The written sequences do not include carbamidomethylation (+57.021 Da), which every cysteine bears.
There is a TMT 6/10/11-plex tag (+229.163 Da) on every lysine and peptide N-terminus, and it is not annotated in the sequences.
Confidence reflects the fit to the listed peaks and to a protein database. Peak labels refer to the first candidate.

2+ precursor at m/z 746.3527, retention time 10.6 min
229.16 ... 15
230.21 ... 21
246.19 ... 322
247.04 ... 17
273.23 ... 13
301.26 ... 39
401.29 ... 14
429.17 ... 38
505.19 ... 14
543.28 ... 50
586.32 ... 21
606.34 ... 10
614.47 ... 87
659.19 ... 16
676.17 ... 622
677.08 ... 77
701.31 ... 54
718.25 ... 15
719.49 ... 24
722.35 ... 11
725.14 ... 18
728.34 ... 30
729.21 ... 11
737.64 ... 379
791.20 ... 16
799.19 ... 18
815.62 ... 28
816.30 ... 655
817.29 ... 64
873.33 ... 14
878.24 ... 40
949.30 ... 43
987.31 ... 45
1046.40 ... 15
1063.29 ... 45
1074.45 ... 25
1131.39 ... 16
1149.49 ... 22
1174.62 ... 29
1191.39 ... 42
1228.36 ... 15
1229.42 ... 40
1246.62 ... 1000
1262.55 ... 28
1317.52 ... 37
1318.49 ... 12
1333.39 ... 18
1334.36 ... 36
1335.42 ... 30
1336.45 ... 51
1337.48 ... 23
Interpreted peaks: 246.19 (y(2)); 429.17 (b(2)); 505.19 (y(5)); 543.28 (b(3)); 586.32 (a(4)); 614.47 (b(4)); 676.17 (y(7)); 677.08 (y(7) isotope); 701.31 (b(5)); 737.64 (precursor-H2O++); 816.30 (b(6)); 817.29 (b(6) isotope); 873.33 (b(7)); 878.24 (y(9)); 949.30 (y(10)); 987.31 (b(8)); 1063.29 (y(11)); 1074.45 (b(9)); 1131.39 (b(10)); 1191.39 (y(12)); 1229.42 (b(11)-NH3); 1246.62 (b(11)); 1317.52 (b(12)); 1318.49 (b(12) isotope)
Peptide: AQNASDGNSGDAR, probability 99%
PTMs: only the fixed ones; Calculated monoisotopic mass: 1490.6913 Da; Precursor error: -0.3 ppm; Intensity explained: 87%; Backbone bonds with an ion: 12 of 12; Protein: Immunity-related GTPase family Q protein (Irgq, Q8VIM9); Position in protein: 345-357; Order not shown by the fragments: none

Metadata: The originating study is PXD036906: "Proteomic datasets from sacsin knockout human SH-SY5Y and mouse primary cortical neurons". This sample is of Mus musculus origin. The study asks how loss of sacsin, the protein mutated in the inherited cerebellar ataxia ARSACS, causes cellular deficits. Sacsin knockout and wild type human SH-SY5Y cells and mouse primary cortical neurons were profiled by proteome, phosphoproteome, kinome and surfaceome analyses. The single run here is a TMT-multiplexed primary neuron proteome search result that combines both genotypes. For digestion, trypsin was used. Fragmentation used: CID. Fragment m/z values are accurate only to about 0.5.